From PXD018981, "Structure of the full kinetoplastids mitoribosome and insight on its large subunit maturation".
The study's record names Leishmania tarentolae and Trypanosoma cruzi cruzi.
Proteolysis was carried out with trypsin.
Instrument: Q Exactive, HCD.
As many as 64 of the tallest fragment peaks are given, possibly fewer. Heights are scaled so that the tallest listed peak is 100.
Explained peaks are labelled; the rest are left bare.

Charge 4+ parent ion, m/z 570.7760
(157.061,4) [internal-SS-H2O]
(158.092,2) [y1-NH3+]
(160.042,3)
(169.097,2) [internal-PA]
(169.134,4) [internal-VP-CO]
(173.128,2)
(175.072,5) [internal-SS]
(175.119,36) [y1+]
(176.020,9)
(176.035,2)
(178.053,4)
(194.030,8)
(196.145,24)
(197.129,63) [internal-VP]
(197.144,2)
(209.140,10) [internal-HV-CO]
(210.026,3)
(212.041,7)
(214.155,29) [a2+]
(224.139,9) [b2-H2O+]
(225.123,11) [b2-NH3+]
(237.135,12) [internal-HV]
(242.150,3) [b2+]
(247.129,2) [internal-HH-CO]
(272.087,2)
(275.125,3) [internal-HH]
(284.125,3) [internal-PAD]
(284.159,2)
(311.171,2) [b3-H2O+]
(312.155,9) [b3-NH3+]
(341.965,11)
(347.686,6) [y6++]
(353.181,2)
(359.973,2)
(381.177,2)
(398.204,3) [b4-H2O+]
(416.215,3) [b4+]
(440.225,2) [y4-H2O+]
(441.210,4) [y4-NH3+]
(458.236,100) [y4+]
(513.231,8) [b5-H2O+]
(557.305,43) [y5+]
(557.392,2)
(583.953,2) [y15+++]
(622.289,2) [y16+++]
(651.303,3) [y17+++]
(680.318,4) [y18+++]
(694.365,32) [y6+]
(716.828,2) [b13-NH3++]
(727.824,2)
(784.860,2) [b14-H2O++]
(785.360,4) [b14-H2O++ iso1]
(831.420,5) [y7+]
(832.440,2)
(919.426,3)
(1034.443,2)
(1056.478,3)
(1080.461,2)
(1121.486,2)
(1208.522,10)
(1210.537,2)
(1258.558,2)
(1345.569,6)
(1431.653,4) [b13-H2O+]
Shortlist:
* QLSSDGEREAFTQHHVPADR (confidence 0.90)
Modifications: none
Formula: C95H146N32O34
Precursor mass error: +3.1 ppm
Bonds covered: 9 of 19
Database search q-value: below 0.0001
Species: Leishmania tarentolae